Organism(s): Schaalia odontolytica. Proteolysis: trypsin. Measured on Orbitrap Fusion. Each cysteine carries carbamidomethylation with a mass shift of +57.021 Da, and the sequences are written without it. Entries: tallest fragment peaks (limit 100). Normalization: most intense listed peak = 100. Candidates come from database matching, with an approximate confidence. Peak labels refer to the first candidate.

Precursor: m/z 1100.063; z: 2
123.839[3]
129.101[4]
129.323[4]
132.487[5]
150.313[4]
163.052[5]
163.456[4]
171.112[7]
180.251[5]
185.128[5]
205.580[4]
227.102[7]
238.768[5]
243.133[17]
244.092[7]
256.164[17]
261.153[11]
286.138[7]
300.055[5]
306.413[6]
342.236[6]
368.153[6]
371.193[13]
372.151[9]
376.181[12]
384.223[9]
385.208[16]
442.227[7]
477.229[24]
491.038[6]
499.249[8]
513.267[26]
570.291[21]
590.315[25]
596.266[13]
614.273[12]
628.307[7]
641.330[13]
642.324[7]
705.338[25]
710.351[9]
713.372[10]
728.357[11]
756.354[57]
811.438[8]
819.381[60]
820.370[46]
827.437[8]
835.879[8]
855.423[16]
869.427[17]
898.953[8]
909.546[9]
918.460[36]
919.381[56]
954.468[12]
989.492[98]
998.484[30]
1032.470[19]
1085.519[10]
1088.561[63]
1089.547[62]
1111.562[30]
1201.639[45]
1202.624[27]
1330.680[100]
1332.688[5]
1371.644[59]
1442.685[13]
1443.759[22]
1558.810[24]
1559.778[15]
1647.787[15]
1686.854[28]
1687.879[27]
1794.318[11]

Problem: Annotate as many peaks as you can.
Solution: [(261.153, "y2+ +NK"), (376.181, "y3+ +D"), (477.229, "y4+ +T"), (590.315, "y5+ +L"), (705.338, "y6+ +D"), (819.381, "y7+ +N"), (918.460, "y8+ +V"), (989.492, "y9+ +A"), (1088.561, "y10+ +V"), (1201.639, "y11+ +I"), (1330.680, "y12+ +E"), (1443.759, "y13+ +I"), (1558.810, "y14+ +D"), (1686.854, "y16+ +GA"), (256.164, "b3+ +AAL"), (385.208, "b4+ +E"), (513.267, "b5+ +Q"), (570.291, "b6+ +G"), (641.330, "b7+ +A"), (756.354, "b8+ +D"), (869.427, "b9+ +I"), (998.484, "b10+ +E"), (1111.562, "b11+ +I"), (129.101, "y1-H2O+"), (713.372, "y13-H2O++"), (898.953, "y17-H2O++"), (728.357, "a8+"), (171.112, "internal VA"), (185.128, "internal AL"), (243.133, "internal LE"), (244.092, "internal GAD"), (371.193, "internal LEQ"), (372.151, "internal QGAD"), (384.223, "internal VAVN"), (442.227, "internal ALEQ")]

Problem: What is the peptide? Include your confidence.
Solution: AALEQGADIEIVAVNDLTDNK (prob. 0.99)